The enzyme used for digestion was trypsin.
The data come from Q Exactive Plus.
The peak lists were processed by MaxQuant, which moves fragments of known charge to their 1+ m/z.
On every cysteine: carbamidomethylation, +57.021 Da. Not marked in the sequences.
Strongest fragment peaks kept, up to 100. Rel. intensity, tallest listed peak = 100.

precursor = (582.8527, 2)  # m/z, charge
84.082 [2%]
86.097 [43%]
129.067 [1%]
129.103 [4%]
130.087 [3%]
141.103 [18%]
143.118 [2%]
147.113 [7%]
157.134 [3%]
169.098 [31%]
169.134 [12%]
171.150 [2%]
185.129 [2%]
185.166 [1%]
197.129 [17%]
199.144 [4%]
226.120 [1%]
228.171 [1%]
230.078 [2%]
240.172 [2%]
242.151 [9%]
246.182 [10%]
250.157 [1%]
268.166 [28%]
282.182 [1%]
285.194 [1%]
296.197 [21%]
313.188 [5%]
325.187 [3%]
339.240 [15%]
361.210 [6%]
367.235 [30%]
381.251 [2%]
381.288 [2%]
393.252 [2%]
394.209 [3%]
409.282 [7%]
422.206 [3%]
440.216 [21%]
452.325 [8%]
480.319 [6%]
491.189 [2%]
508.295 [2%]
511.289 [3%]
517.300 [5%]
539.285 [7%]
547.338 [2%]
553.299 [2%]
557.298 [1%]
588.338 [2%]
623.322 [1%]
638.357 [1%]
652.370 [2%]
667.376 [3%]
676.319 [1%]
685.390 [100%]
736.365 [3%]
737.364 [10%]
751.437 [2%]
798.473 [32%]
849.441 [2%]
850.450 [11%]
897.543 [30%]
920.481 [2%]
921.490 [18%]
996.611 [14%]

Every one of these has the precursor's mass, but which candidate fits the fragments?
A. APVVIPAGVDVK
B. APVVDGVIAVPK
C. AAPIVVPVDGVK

Which one? A, APVVIPAGVDVK. Matching the b and y ions to the spectrum gives 14 for A, 11 for B and 4 for C.

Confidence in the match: 0.99
Ion assignments:
m/z 147.11: y1
m/z 246.18: y2
m/z 361.21: y3
m/z 517.30: y5
m/z 588.34: y6
m/z 685.39: y7
m/z 798.47: y8
m/z 897.54: y9
m/z 996.61: y10
m/z 547.34: y11^2+
m/z 169.10: b2
m/z 268.17: b3
m/z 367.24: b4
m/z 480.32: b5
m/z 129.10: y1-H2O
m/z 130.09: y1-NH3
m/z 228.17: y2-H2O
m/z 667.38: y7-H2O
m/z 250.16: b3-H2O
m/z 141.10: a2
m/z 240.17: a3
m/z 339.24: a4
m/z 452.33: a5
m/z 129.07: internal AG
m/z 169.13: internal PV-CO
m/z 171.15: internal VV-CO
m/z 197.13: internal PV
m/z 199.14: internal VV
m/z 226.12: internal PAG
m/z 282.18: internal IPA
m/z 296.20: internal PVV
m/z 325.19: internal PAGV
m/z 381.25: internal VIPA
m/z 409.28: internal PVVI
m/z 440.22: internal PAGVD
m/z 539.29: internal PAGVDV
m/z 84.08: imm K-NH3
m/z 86.10: imm L/I